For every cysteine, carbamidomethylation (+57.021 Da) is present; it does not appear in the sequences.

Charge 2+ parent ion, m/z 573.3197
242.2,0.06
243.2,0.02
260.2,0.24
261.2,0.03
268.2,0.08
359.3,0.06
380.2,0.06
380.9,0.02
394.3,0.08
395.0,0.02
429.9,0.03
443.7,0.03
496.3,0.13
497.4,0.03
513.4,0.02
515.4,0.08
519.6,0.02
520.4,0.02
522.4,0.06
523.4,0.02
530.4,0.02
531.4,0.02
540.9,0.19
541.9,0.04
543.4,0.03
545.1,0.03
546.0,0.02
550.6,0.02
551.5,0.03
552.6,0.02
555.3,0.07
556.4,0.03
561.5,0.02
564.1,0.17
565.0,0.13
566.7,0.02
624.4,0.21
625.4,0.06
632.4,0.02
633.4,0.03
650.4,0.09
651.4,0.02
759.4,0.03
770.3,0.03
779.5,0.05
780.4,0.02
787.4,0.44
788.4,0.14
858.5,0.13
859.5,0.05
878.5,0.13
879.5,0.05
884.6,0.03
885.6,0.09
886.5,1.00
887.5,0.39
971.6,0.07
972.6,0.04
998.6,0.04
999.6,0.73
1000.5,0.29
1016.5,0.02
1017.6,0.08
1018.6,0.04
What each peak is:
- y2 +LK, 260.2
- y3 +V, 359.3
- y4 +Y, 522.4
- y5 +Q, 650.4
- y6 +E, 779.5
- y7 +V, 878.5
- b2 +[Gln->pyro-Glu]-QR, 268.2
- b4 +VE, 496.3
- b5 +Q, 624.4
- b6 +Y, 787.4
- b6++, 394.3
- b7 +V, 886.5
- b8 +L, 999.6
- y2-H2O, 242.2
- y5-NH3, 633.4
- y8-H2O, 1016.5
- y8-NH3, 1017.6
- b6-NH3, 770.3
- a6, 759.4
- a7, 858.5
- p-H2O++, 564.1
- b4 M+1, 497.4
- y4 M+1, 523.4
- b5 M+1, 625.4
- y5 M+1, 651.4
- y6 M+1, 780.4
- b6 M+1, 788.4
- y7 M+1, 879.5
- b7 M+1, 887.5
- b8 M+1, 1000.5
- y8-NH3 M+1, 1018.6
Candidates:
1. [Gln->pyro-Glu]-QRVEQYVLK, 99%
Theoretical neutral mass: 1144.6241 Da; Error: +0.7 ppm

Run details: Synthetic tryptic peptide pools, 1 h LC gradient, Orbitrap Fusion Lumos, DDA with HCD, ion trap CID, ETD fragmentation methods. Recorded for this sample: run type: standard; material: synthetic tryptic peptide pool. Fragmentation | CID. Expect fragment mass errors of up to 0.5 m/z. Sample: chemically synthesised peptides.